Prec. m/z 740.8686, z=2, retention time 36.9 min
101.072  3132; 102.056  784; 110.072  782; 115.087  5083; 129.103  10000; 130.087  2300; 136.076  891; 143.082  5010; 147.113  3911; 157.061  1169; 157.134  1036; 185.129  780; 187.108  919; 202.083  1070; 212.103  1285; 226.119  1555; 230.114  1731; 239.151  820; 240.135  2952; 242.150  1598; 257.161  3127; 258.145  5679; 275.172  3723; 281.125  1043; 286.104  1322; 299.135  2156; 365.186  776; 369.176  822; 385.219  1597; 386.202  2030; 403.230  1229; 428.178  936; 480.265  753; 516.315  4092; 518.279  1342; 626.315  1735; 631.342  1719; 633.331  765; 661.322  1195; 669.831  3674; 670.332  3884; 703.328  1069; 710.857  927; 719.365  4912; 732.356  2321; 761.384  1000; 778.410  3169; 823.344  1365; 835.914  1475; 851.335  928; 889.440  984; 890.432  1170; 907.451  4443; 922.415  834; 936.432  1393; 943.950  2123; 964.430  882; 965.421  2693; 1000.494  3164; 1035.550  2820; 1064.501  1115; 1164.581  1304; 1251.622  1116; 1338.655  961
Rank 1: (+43.01)-VSSEKEFDLQQK (good, 90%)
Chemical formula: C63H101N17O24
Calculated mass: 1479.7205 Da
Precursor mass error: +1.4 ppm
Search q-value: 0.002
Protein match: Major antigen-like (LOC116302485, A0A6P8ILG1)
Precursor neutral mass: 1479.723 Da
Order taken from the database: none
Fragment ions:
101.072	imm. Q
102.056	imm. E
115.087	a1
129.103	y1-18
130.087	y1-17
143.082	b1
147.113	y1
212.103	b2-18
230.114	b2
242.150	int(LQ)
257.161	y2-18
258.145	y2-17
275.172	y2
299.135	b3-18
385.219	y3-18
386.202	y3-17
403.230	y3
428.178	b4-18
516.315	y4
518.279	y8(2+)
626.315	y10(2+)
631.342	y5
661.322	y11-17(2+)
669.831	y11(2+)
670.332	y11(2+)+i
703.328	b6
732.356	p-17(2+)
761.384	y6-17
778.410	y6
889.440	y7-18
890.432	y7-17
907.451	y7
965.421	b8
1035.550	y8
1164.581	y9
1251.622	y10
1338.655	y11

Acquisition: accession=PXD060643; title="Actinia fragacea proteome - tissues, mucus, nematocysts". Source species: Actinia fragacea. Conditions of this sample: extract: SDT buffer protein extract, trypsin digest. The protease used was trypsin. Recorded with HCD fragmentation (instrument: Q Exactive HF).